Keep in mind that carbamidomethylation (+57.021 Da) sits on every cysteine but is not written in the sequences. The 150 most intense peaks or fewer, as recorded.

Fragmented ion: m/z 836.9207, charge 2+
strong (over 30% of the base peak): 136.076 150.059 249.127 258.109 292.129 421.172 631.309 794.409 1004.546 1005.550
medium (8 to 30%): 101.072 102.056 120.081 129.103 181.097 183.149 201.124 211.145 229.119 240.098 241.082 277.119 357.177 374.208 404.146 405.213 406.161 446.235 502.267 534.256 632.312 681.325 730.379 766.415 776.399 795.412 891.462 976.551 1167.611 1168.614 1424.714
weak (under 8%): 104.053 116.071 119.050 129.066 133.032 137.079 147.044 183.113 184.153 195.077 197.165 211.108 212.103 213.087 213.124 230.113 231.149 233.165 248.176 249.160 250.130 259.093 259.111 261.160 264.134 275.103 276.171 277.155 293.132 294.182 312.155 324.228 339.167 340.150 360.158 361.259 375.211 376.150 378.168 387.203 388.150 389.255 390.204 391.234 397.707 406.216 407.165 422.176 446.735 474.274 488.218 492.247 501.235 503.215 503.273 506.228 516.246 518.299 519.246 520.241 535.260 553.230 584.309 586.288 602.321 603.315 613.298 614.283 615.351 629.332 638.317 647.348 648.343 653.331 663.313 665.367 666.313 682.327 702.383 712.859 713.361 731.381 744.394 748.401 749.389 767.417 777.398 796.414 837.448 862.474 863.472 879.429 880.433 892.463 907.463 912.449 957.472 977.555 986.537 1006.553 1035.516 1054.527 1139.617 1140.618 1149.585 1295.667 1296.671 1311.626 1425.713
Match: KFEEFLPIYQEVM, 0.99
Mods: none; Theoretical neutral mass: 1671.8218 Da; Intensity explained: 85%; Cleavages seen: 11 of 12; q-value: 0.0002; Neutral mass: 1671.827 Da; Order not shown by the fragments: K1-F2
Peaks accounted for: 101.072 [immonium Q]; 102.056 [immonium E]; 104.053 [immonium M]; 120.081 [immonium F]; 136.076 [immonium Y]; 137.079 [immonium Y isotope]; 150.059 [y1]; 183.149 [internal LP-CO]; 184.153 [internal LP-CO isotope]; 201.124 [internal EV-CO]; 211.108 [internal EV-H2O]; 211.145 [internal LP]; 229.119 [internal EV]; 230.113 [internal QE-CO]; 233.165 [internal FL-CO]; 240.098 [internal QE-H2O]; 241.082 [internal EE-H2O]; 248.176 [a2]; 249.127 [y2]; 249.160 [internal IY-CO]; 250.130 [y2 isotope]; 258.109 [internal QE]; 259.093 [internal EE]; 259.111 [internal QE isotope]; 261.160 [internal FL]; 264.134 [internal YQ-CO]; 276.171 [b2]; 277.119 [internal FE]; 277.155 [internal IY]; 292.129 [internal YQ]; 293.132 [internal YQ isotope]; 324.228 [internal LPI]; 339.167 [internal QEV-H2O]; 357.177 [internal QEV]; 360.158 [y3-H2O]; 374.208 [internal PIY]; 375.211 [internal PIY isotope]; 378.168 [y3]; 387.203 [b3-H2O]; 388.150 [internal FEE-H2O]; 390.204 [internal EFL]; 397.707 [b6++]; 405.213 [b3]; 406.161 [internal FEE]; 406.216 [b3 isotope]; 407.165 [internal FEE isotope]; 421.172 [internal YQE]; 422.176 [internal YQE isotope]; 446.235 [b7++]; 446.735 [b7++ isotope]; 488.218 [y4-H2O]; 502.267 [internal PIYQ]; 503.273 [internal PIYQ isotope]; 506.228 [y4]; 516.246 [b4-H2O]; 519.246 [internal EEFL]; 520.241 [internal YQEV]; 534.256 [b4]; 535.260 [b4 isotope]; 553.230 [internal FEEF]; 584.309 [b9++]; 631.309 [internal PIYQE]; 632.312 [internal PIYQE isotope]; 648.343 [b10++]; 653.331 [a5]; 663.313 [b5-H2O]; 681.325 [b5]; 682.327 [b5 isotope]; 712.859 [b11++]; 713.361 [b11++ isotope]; 730.379 [internal PIYQEV]; 731.381 [internal PIYQEV isotope]; 766.415 [a6]; 767.417 [a6 isotope]; 776.399 [b6-H2O]; 777.398 [b6-H2O isotope]; 794.409 [b6]; 795.412 [b6 isotope]; 796.414 [b6 2nd isotope]; 863.472 [a7]; 879.429 [y7]; 880.433 [y7 isotope]; 891.462 [b7]; 892.463 [b7 isotope]; 976.551 [a8]; 977.555 [a8 isotope]; 986.537 [b8-H2O]; 1004.546 [b8]; 1005.550 [b8 isotope]; 1006.553 [b8 2nd isotope]; 1139.617 [a9]; 1140.618 [a9 isotope]; 1167.611 [b9]; 1168.614 [b9 isotope]; 1295.667 [b10]; 1296.671 [b10 isotope]; 1424.714 [b11]; 1425.713 [b11 isotope]

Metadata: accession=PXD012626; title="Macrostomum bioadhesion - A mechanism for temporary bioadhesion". Organism(s): Macrostomum lignano. Conditions of this sample: strain: DV1; material: tail tissue; extract: deglycosylated. Protease for the digest: Lys-N. Instrument: Q Exactive, HCD.